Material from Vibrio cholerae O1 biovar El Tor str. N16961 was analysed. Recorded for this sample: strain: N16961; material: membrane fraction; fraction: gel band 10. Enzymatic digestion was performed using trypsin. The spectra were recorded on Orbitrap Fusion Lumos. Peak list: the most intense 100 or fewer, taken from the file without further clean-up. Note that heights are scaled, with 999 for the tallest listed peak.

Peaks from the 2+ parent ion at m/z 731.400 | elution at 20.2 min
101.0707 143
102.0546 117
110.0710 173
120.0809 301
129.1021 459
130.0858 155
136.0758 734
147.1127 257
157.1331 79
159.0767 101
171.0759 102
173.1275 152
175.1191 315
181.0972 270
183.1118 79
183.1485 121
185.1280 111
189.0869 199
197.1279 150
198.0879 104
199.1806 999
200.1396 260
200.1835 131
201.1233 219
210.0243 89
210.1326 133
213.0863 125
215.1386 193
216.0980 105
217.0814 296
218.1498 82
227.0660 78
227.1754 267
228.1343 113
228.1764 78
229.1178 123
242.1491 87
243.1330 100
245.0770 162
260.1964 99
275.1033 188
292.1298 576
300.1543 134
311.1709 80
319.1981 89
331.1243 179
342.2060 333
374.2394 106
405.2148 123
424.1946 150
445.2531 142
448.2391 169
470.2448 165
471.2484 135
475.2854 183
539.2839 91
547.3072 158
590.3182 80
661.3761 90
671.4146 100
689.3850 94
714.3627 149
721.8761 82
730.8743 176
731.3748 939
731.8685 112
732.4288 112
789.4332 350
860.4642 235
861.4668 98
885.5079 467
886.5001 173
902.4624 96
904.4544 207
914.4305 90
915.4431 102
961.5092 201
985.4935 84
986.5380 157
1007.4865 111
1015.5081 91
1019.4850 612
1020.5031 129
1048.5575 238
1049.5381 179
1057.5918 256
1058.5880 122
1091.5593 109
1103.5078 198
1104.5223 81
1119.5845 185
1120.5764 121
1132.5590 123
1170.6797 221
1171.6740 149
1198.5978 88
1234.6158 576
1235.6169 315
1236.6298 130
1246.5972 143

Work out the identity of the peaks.
Y immonium 136.0758
b2 292.1298
y8 885.5079
y1-H2O 129.1021
y1 147.1127
y10 1057.5918
y11 1170.6797
b2-NH3 275.1033
y1-NH3 130.0858
y11 isotope 1171.6740
Q immonium 101.0707
b3 405.2148
y10 isotope 1058.5880
y6 689.3850
y5 590.3182

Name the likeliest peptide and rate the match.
{"YQIATPVVQDVTK": "probable, 95%"}
Apparently also in the isolation window: LIDASTAEIVETAK [z=2] - y2 218.1498, b2 227.1754, y3 319.1981, b3 342.2060, y4 448.2391, y5 547.3072, y7 789.4332, y10 1048.5575, y12 1234.6158